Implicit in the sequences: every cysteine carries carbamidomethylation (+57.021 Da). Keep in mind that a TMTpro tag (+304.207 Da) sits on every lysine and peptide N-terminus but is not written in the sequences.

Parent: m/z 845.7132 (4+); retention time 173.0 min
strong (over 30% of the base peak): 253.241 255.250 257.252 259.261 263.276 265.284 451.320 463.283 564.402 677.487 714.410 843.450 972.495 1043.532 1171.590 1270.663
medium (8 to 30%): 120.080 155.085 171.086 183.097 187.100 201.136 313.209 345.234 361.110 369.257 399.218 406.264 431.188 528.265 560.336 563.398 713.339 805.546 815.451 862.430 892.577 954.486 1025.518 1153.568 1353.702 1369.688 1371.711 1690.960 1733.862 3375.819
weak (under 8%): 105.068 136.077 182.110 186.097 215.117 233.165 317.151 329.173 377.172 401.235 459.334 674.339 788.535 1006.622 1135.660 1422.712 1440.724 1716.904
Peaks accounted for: y1 +K at 451.32; y2 +I at 564.40; y3 +I at 677.49; y4 +Q at 805.55; y5 +S at 892.58; y6 +N at 1006.62; y7 +E at 1135.66; b1 +T at 406.26; b2 +G at 463.28; b3 +P at 560.34; b5 +PG at 714.41; b6 +E at 843.45; b7 +E at 972.50; b8 +A at 1043.53; b9 +Q at 1171.59; b10 +V at 1270.66; b11 +T at 1371.71; b14 +SQF at 1733.86; b7-H2O at 954.49; b8-H2O at 1025.52; b11-H2O at 1353.70; b12-H2O at 1440.72; immonium F at 120.08
Hits: {"TGPPGEEAQVTSQFIADVLENSQIIK": "99%"}
PTMs: only the fixed ones
Precursor mass error: +2.0 ppm
Backbone bonds with an ion: 18 of 25
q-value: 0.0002
Precursor neutral mass: 3378.824 Da
Order not fixed by the main ion series: P4-G5, S12-F14, I15-L19

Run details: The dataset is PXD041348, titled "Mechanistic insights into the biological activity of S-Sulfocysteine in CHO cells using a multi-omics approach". Organism(s): Cricetulus griseus. Recorded for this sample: run type: fraction series; strain: CHO-K1 GS; material: cells; extract: tryptic peptides, high pH reversed-phase fraction; fraction: fraction 3. Digestion of the proteins employed trypsin. Instrument: timsTOF Pro.